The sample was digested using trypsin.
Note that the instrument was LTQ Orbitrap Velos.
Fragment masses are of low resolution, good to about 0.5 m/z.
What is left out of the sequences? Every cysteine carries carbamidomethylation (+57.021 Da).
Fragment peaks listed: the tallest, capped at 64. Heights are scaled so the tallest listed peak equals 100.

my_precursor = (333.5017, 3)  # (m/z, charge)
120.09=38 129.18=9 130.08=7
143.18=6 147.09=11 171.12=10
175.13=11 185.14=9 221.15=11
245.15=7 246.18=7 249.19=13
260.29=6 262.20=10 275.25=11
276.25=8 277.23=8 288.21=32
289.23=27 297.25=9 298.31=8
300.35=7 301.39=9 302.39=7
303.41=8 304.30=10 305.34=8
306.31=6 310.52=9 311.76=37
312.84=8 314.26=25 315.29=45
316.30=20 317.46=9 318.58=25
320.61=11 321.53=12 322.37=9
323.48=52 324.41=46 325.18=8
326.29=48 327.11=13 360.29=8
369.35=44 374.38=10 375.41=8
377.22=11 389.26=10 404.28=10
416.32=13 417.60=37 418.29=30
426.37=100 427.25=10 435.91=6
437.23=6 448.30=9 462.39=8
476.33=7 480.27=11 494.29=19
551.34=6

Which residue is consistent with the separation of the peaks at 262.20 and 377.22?
Here the gap is 115.02, a match for aspartate (D) with its residue mass of 115.03.

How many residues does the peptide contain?
The peptide is 8 residues long.

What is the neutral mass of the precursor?
Applying (m/z − 1.00728) × 3 yields 997.483 Da.

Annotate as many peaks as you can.
147.09: y1, 275.25: y2, 404.28: y3, 551.34: y4, 311.76: y5²⁺, 369.35: y6²⁺, 426.37: y7²⁺, 262.20: b2, 377.22: b3, 448.30: b4, 245.15: b2-NH3, 120.09: Imm-F

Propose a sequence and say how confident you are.
FNDAFEKK
Reliability: confident